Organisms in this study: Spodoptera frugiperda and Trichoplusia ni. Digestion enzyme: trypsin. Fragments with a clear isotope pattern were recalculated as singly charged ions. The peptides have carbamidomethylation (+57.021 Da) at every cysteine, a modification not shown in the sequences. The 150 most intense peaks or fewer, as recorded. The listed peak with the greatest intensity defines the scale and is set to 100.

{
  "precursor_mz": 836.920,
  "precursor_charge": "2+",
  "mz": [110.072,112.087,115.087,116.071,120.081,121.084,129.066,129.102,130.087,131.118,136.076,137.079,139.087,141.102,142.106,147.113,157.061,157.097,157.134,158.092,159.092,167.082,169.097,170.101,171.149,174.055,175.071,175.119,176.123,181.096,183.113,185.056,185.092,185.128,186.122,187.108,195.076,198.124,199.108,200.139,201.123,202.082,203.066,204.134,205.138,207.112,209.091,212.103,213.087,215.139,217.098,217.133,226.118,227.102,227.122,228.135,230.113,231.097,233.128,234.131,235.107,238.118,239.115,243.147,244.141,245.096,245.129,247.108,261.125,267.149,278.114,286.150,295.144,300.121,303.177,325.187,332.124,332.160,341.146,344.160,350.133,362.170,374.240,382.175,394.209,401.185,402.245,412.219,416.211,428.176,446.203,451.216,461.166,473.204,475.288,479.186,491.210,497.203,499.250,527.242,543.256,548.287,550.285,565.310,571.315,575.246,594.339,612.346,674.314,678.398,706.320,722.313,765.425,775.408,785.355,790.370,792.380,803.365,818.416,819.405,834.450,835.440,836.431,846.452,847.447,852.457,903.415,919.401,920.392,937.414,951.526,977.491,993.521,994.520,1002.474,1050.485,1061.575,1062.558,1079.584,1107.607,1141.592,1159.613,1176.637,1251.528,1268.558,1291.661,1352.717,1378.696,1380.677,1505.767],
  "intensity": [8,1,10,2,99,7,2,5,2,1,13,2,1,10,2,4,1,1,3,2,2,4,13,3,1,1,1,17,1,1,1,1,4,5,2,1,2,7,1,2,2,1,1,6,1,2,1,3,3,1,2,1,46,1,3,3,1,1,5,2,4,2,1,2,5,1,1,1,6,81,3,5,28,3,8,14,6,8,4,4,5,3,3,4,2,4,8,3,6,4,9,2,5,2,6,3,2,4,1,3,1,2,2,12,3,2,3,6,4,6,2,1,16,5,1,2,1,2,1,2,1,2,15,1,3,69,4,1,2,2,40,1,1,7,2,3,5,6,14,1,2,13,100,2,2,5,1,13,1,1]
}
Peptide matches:
#1 FFSDPQVSSLYVQR [99%]
Modifications: none; Molecular formula: C77H113N19O23; Bonds covered: 12 of 13; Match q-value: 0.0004; Precursor neutral mass: 1671.825 Da; Residues whose order the peaks leave open: none
Fragment assignments:
| m/z | ion |
|---|---|
| 112.087 | Imm-R-NH3 |
| 120.081 | Imm-F |
| 121.084 | Imm-F 13C |
| 136.076 | Imm-Y |
| 137.079 | Imm-Y 13C |
| 157.061 | internal-SS-H2O |
| 158.092 | y1-NH3 |
| 169.097 | internal-VS-H2O |
| 170.101 | internal-VS-H2O 13C |
| 175.071 | internal-SS |
| 175.119 | y1 |
| 176.123 | y1 13C |
| 183.113 | internal-SL-H2O |
| 185.056 | internal-SD-H2O |
| 185.092 | internal-DP-CO |
| 187.108 | internal-VS |
| 198.124 | internal-PQ-CO |
| 200.139 | internal-QV-CO |
| 201.123 | internal-SL |
| 203.066 | internal-SD |
| 207.112 | internal-FS-CO |
| 213.087 | internal-DP |
| 217.098 | internal-FS-H2O |
| 226.118 | internal-PQ |
| 227.122 | internal-PQ 13C |
| 228.135 | internal-QV |
| 235.107 | internal-FS |
| 267.149 | a2 |
| 286.150 | y2-NH3 |
| 295.144 | b2 |
| 300.121 | internal-SDP |
| 303.177 | y2 |
| 325.187 | internal-PQV |
| 332.124 | internal-FSD-H2O |
| 341.146 | internal-DPQ |
| 350.133 | internal-FSD |
| 382.175 | b3 |
| 402.245 | y3 |
| 412.219 | internal-PQVS |
| 428.176 | internal-SDPQ |
| 451.216 | internal-SSLY |
| 497.203 | b4 |
| 499.250 | internal-PQVSS |
| 548.287 | y4-NH3 |
| 565.310 | y4 |
| 678.398 | y5 |
| 722.313 | b6 |
| 765.425 | y6 |
| 803.365 | b7-H2O |
| 834.450 | y7-H2O |
| 852.457 | y7 |
| 951.526 | y8 |
| 1061.575 | y9-H2O |
| 1062.558 | y9-NH3 |
| 1079.584 | y9 |
| 1159.613 | y10-NH3 |
| 1176.637 | y10 |
| 1291.661 | y11 |
| 1378.696 | y12 |